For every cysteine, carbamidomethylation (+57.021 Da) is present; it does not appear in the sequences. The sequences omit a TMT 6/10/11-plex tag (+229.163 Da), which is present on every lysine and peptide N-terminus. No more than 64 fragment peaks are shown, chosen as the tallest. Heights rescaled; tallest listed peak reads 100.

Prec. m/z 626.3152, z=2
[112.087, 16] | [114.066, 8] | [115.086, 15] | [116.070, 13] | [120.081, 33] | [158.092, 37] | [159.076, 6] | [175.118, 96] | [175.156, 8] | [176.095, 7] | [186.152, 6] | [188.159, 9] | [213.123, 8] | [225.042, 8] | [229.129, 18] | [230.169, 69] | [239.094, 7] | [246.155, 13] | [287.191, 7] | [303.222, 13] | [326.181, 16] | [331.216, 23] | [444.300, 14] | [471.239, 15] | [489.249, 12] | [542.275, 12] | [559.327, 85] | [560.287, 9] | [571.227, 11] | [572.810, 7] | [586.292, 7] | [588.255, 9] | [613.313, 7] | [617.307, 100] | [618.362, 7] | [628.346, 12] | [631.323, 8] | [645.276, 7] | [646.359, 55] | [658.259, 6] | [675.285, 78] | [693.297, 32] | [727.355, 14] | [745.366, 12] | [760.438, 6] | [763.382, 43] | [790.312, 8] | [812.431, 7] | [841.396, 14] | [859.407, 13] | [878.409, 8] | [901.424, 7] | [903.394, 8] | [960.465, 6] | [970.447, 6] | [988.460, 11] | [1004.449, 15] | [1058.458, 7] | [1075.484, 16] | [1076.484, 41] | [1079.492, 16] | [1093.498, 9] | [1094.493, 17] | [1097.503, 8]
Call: TLDSP(ox)CSAR
Match confidence: 75%
Close rivals: none of these (25%)
Fragment annotation: 112.09 imm(R-17), 158.09 y1-17, 159.08 int SA, 175.12 y1, 229.13 y2-17, 230.17 whole tag, 246.16 y2, 303.22 a1, 331.22 b1, 444.30 b2, 559.33 b3, 588.26 y5-18, 617.31 precursor-18(2+), 618.36 a4, 628.35 b4-18, 646.36 b4, 675.29 y6-18, 693.30 y6, 790.31 y7-18, 901.42 b6-18, 903.39 y8-18, 988.46 b7-18

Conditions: The material is from Chlamydomonas reinhardtii. Sample details: method: TMT 6-plex, Q Exactive Plus. Digestion was done with trypsin. These are HCD spectra.